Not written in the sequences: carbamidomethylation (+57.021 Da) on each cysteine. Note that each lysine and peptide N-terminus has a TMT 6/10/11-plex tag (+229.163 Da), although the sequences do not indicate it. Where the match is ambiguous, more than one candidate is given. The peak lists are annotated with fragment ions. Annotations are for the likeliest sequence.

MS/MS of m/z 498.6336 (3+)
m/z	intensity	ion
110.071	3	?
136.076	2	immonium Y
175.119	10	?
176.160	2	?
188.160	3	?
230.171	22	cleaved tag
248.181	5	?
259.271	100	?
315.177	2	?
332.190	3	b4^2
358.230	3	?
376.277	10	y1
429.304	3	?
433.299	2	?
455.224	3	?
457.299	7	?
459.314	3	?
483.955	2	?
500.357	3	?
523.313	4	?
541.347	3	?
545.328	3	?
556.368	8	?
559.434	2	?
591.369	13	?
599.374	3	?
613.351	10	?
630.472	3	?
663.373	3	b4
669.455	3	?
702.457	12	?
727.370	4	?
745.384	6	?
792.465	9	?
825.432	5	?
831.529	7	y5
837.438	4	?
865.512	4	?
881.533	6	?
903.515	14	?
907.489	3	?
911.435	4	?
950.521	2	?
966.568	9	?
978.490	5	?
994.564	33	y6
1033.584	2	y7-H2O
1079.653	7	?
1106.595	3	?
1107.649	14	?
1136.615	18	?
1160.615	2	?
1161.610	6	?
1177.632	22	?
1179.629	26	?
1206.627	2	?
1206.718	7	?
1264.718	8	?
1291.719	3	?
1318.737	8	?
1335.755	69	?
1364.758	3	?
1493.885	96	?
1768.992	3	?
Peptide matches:
* GRGYINEVK: low
Neutral mass: 1492.879 Da

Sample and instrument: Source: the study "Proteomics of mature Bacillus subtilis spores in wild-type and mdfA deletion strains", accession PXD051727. The sample was obtained from Bacillus subtilis PY79. The study asks how metabolic differentiation during sporulation, which depends on the mdfA (yjbA) gene, affects the proteome of mature Bacillus subtilis spores. Wild-type and mdfA deletion spores were labelled with two TMT10plex tags (129C and 130N), combined, and split into eight high-pH reversed-phase fractions. Sample conditions: strain: PY79; material: mature spores; extract: high pH reversed-phase peptide fraction; fraction: 4. Proteolysis: trypsin. The mass spectrometer used for acquisition was Orbitrap Fusion.